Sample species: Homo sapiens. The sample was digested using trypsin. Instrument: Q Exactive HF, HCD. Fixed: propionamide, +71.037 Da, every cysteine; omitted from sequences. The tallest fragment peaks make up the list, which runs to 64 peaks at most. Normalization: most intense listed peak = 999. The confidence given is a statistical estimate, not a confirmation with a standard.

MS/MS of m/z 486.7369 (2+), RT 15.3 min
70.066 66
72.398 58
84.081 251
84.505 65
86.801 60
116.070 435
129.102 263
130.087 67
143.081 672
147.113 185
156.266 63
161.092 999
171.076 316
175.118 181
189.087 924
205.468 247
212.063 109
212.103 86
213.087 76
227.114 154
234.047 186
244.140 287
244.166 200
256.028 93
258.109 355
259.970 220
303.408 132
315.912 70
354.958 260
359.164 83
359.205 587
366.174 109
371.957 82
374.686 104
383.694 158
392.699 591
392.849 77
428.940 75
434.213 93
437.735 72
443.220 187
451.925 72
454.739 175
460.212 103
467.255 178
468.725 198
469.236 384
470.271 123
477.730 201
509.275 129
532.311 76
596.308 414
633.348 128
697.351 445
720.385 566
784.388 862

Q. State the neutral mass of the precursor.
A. That works out to 971.459 Da: (m/z − 1.00728) × 2.

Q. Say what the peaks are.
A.
147.11 y1 +K
509.28 y4 +SM(+15.99)K
596.31 y5 +S
697.35 y6 +T
784.39 y7 +S
392.70 y7^2
443.22 y8^2 +T
189.09 b2 +ST
129.10 y1-H2O
130.09 y1-NH3
532.31 y5-CH4SO
720.39 y7-CH4SO
383.69 y7-H2O^2
434.21 y8-H2O^2
171.08 b2-H2O
258.11 b3-H2O
161.09 a2
454.74 precursor-CH4SO^2
477.73 precursor-H2O^2
84.08 Imm-K-NH3

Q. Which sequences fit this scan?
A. STSTSSM(+15.99)KK [secure, 99%]

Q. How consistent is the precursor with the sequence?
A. Compared with the calculated m/z (486.7370), the error amounts to -0.1 ppm.